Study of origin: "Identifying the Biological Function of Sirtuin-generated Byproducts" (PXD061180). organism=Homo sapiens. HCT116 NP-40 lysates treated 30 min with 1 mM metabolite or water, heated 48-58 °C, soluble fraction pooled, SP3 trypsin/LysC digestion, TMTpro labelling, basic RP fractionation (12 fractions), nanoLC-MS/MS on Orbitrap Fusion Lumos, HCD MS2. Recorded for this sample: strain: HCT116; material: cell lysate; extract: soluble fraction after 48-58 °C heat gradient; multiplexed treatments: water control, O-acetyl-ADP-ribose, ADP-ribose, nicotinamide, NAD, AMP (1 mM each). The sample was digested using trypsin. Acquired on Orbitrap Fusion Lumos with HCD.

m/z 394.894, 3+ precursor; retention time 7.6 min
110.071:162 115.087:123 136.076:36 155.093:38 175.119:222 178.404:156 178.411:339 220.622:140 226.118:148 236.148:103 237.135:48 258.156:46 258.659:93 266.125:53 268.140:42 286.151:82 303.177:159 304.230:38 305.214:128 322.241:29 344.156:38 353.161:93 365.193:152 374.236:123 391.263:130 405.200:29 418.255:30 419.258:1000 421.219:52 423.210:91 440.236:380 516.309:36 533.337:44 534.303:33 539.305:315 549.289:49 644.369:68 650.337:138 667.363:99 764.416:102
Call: [TMTpro]-NPQVHQR (99%)
Modified residues: a TMTpro tag on the N-terminus
Molecular formula: C44[13C]7H84N16[15N]2O14
Share of listed intensity explained: 70%
Backbone bonds with an ion: 6 of 6
Source protein: Platelet-activating factor acetylhydrolase 2, cytoplasmic (PAFAH2, Q99487)
Order not shown by the fragments: none
What each peak is:
110.071 → Imm-H
175.119 → y1
220.622 → y3 2+
226.118 → internal PQ
237.135 → internal VH
266.125 → internal HQ
286.151 → y2-NH3
303.177 → y2
305.214 → tag ion
365.193 → internal QVH
391.263 → a1
419.258 → b1
423.210 → y3-NH3
440.236 → y3
516.309 → b2
539.305 → y4
644.369 → b3
650.337 → y5-NH3
667.363 → y5
764.416 → y6